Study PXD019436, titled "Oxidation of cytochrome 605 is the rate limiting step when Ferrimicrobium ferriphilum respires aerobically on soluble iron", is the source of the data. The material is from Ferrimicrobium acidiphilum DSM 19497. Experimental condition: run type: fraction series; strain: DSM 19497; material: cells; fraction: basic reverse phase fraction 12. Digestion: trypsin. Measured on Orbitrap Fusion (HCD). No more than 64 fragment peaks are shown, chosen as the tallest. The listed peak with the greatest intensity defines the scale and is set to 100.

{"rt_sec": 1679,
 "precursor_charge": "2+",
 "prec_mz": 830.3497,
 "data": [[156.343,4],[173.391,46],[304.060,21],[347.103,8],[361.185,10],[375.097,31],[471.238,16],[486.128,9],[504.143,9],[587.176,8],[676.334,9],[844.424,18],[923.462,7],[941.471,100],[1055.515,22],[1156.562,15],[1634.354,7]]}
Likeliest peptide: [+27.9949]-C[+57.0215]DAETNPPASIDEGR, strong
PTMs: formylation on the N-terminus and carbamidomethylation on C1; Theoretical neutral mass: 1658.6842 Da; Mass error: +0.4 ppm; Bond coverage: 8 of 14; From protein: Phage tail sheath protein (FEAC_28460, A0A0D8FR14); Residues: 479-493; Residues whose order the peaks leave open: C1-D2, P8-A9, S10-D12, E13-R15
Matched peaks: 304.060 -> b2 | 347.103 -> a3 | 361.185 -> y3 | 375.097 -> b3 | 471.238 -> y9++ | 486.128 -> b4-H2O | 504.143 -> b4 | 587.176 -> b5-H2O | 676.334 -> y6 | 844.424 -> y8 | 923.462 -> y9-H2O | 941.471 -> y9 | 1055.515 -> y10 | 1156.562 -> y11